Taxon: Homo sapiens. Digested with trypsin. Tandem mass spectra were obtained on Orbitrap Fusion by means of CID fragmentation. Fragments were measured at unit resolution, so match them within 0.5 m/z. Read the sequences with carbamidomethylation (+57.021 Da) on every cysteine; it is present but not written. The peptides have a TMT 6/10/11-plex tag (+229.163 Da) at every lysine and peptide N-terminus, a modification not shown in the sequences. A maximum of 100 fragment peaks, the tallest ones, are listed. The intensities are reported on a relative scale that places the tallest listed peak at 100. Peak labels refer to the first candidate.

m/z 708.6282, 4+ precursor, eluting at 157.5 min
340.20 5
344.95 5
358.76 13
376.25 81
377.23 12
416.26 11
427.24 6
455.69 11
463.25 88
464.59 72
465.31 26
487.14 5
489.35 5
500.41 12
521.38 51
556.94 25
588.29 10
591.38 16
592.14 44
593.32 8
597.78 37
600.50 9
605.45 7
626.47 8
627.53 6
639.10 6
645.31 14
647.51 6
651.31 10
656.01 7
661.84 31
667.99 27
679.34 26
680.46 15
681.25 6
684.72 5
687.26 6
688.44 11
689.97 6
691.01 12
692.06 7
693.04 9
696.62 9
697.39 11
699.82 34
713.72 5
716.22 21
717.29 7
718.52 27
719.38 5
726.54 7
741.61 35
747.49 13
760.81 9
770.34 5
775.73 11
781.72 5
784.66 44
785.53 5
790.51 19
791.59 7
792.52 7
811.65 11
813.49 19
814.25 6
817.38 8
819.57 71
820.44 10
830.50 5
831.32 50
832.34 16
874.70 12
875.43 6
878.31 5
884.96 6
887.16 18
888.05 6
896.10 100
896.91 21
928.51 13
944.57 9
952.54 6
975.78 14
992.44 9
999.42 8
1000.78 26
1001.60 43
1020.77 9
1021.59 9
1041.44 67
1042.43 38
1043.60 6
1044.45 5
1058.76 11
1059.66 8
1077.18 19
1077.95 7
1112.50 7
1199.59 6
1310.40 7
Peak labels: y1 at 376.25 | y2 at 463.25 | y3 at 592.14 | y4 at 679.34 | y4++ at 340.20 | y5 at 792.52 | y12++ at 726.54 | y15++ at 896.10 | y16++ at 952.54 | y18++ at 1058.76 | b3 at 487.14 | b4 at 588.29 | b5 at 645.31 | b6 at 716.22 | b7 at 831.32 | b9 at 1041.44 | b9++ at 521.38 | b12++ at 691.01 | b13++ at 741.61 | b14++ at 784.66 | b16++ at 884.96 | b19++ at 1020.77 | b20++ at 1077.18 | y22-H2O++ at 1199.59 | b2 or b7++ at 416.26 | b17++ or b8 at 928.51 | y1 M+1 at 377.23 | y3 M+1 at 593.32 | y4 M+1 at 680.46 | b7 M+1 at 832.34 | b9 M+1 at 1042.43
Top hit: EGATGADPLPLETSAESLALSESK (confident)
Elemental formula: C116[13C]8H205N27[15N]2O45
Explained intensity: 48%
Bond coverage: 16 of 23
Species: Homo sapiens
Neutral mass: 2830.484 Da